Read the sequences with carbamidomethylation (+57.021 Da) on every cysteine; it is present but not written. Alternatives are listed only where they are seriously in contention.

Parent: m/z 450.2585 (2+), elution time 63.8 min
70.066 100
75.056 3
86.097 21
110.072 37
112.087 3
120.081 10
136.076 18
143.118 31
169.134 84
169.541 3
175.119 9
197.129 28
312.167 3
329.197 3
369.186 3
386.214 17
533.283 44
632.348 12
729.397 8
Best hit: GIPVFGPGR, probability 99%
Molecular formula: C42H66N12O10
Calculated monoisotopic mass: 898.5025 Da
Explained intensity: 86%
Observed mass: 898.502 Da
Order not shown by the fragments: G1-I2, P7-G8
Peak labels:
70.066 → imm. P
169.134 → int(PV-CO)
533.283 → y5
143.118 → a2
197.129 → int(PV)
86.097 → imm. L/I
386.214 → y4
632.348 → y6
120.081 → imm. F
175.119 → y1
729.397 → y7
312.167 → y3-NH3
112.087 → imm. R-NH3
329.197 → y3
369.186 → y4-NH3

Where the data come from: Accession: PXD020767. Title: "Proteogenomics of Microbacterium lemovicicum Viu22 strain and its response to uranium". The sample was sourced from Microbacterium sp. LEw-1055. Sample conditions: strain: Viu22. Enzyme: trypsin. The mass spectrometer was Q Exactive HF.